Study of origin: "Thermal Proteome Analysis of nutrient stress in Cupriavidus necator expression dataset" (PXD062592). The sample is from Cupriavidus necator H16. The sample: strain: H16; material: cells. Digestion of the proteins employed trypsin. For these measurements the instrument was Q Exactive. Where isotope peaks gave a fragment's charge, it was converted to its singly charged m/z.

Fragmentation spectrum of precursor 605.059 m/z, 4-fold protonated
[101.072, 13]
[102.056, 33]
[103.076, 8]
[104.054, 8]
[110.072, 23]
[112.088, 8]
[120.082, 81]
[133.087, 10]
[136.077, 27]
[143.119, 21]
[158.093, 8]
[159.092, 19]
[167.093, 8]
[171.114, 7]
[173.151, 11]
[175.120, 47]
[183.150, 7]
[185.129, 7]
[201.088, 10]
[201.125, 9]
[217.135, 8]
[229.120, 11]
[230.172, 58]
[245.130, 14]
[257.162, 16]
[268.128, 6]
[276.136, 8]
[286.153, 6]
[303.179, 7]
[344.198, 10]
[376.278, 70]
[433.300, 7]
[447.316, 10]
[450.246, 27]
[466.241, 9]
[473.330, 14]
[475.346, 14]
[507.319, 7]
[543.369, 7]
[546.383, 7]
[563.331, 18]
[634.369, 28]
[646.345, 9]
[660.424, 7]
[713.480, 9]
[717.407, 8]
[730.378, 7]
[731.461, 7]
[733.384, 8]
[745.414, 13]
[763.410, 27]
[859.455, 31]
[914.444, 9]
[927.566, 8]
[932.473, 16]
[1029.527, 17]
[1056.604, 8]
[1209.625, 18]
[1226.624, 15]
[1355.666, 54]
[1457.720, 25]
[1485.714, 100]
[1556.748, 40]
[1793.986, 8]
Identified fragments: 175.120 -> y(1) +R | 303.179 -> y(2) +Q | 450.246 -> y(3) +F | 563.331 -> y(4) +L | 634.369 -> y(5) +A | 763.410 -> y(6) +E | 745.414 -> b(4) | 466.241 -> b(6)^2 +GE | 1226.624 -> b(9) +PPT | 1355.666 -> b(10) +E | 158.093 -> y(1)-NH3 | 286.153 -> y(2)-NH3 | 914.444 -> b(6)-NH3 | 717.407 -> a(4) | 101.072 -> imm. Q | 102.056 -> imm. E | 104.054 -> imm. M | 112.088 -> imm. R-NH3 | 120.082 -> imm. F | 230.172 -> cleaved tag
Likeliest peptide: (+229.16)-MMRPGEPPTEEAVEALFQR [0.99]
Modifications: a TMT 6/10/11-plex tag on the N-terminus
Elemental formula: C102[13C]4H170N27[15N]O32S2
Theoretical neutral mass: 2416.2082 Da
Share of listed intensity explained: 41%
Bonds covered: 10 of 18
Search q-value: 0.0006
Source protein: DNA-directed RNA polymerase subunit beta (rpoB, Q0K606)
Taxon: Cupriavidus necator
Stretches of unproven order: M1-P4, G5-E6, P7-T9, E11-V13